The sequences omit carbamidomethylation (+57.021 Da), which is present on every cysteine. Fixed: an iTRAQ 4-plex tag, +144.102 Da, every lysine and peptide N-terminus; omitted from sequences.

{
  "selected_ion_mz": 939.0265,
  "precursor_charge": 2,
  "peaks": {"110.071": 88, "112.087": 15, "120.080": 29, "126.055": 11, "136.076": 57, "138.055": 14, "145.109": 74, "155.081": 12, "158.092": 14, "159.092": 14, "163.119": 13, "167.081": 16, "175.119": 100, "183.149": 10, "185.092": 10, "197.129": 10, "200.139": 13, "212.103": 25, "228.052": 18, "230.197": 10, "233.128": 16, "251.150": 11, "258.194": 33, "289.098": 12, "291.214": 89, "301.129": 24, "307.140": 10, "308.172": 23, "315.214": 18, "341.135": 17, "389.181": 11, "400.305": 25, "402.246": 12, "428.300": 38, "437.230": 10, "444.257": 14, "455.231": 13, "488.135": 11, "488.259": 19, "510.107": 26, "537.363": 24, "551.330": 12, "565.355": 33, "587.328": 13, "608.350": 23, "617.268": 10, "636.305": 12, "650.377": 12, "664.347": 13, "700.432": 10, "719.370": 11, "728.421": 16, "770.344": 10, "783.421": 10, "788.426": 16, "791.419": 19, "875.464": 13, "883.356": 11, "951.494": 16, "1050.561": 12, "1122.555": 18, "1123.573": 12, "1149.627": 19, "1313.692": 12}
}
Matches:
- LGLHYVVYSGLENIR - 99%
Modifications: only the fixed ones | Molecular formula: C84[13C]3H137N22[15N]O23 | Precursor error: +3.0 ppm | Share of listed intensity explained: 48% | Source protein: NmrA-like family domain-containing protein 1 (Nmral1, Q8K2T1) | Measured neutral mass: 1876.038 Da | Order not fixed by the main ion series: S9-E12, N13-I14
Peak labels:
175.119,y(1)
402.246,y(3)
788.426,y(7)
951.494,y(8)
1050.561,y(9)
1149.627,y(10)
258.194,b(1)
315.214,b(2)
428.300,b(3)
565.355,b(4)
728.421,b(5)
158.092,y(1)-NH3
230.197,a(1)
400.305,a(3)
537.363,a(4)
308.172,internal GLH
110.071,H immonium
112.087,R-NH3 immonium
136.076,Y immonium
145.109,cleaved tag

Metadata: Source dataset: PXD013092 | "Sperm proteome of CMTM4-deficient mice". This sample is of Mus musculus origin. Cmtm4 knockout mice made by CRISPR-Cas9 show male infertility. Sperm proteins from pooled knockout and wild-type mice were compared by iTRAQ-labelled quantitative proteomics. Sample conditions: material: sperm; itraq mix: Cmtm4 knockout and wild type. The protease used was trypsin. Acquisition instrument: Q Exactive.